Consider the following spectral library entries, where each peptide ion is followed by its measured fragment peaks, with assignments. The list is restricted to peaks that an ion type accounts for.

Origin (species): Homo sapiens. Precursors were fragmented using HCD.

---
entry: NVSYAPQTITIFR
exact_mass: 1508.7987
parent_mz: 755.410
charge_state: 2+
mz: [120.081,136.076,141.102,169.097,175.120,186.124,197.092,214.119,215.139,223.108,251.103,283.141,301.150,322.187,446.205,517.243,518.227,535.250,536.326,649.399,975.565,1046.603,1209.668,1296.701]
intensity: [9.12,17.56,9.23,11.24,15.83,63.59,4.99,42.25,10.06,4.23,10.83,27.10,4.64,3.86,15.99,3.44,12.36,15.19,15.83,3.62,100.00,41.60,15.59,35.26]
assignment: ["Imm-F","Imm-Y","int AP-CO","int AP","y1+","a2+","b2-NH3+","b2+","int TI","int SY-CO","int SY","b3-H2O+","b3+","y2+","b4-H2O+","b5-H2O+","b5-NH3+","b5+","y4+","y5+","y8+","y9+","y10+","y11+"]
How sure: 99%

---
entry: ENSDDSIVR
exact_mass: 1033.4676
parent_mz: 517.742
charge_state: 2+
mz: [158.093,175.120,203.067,226.083,257.162,274.188,313.115,318.095,387.273,474.305,571.322,589.333,704.361,773.379,791.390]
intensity: [7.64,82.71,12.55,56.01,13.66,78.96,12.43,7.39,38.60,100.00,17.96,90.48,38.77,7.96,49.76]
assignment: ["y1-NH3+","y1+","int SD","b2-H2O+","y2-NH3+","y2+","b3-H2O+","int SDD","y3+","y4+","y5-H2O+","y5+","y6+","y7-H2O+","y7+"]
How sure: 99%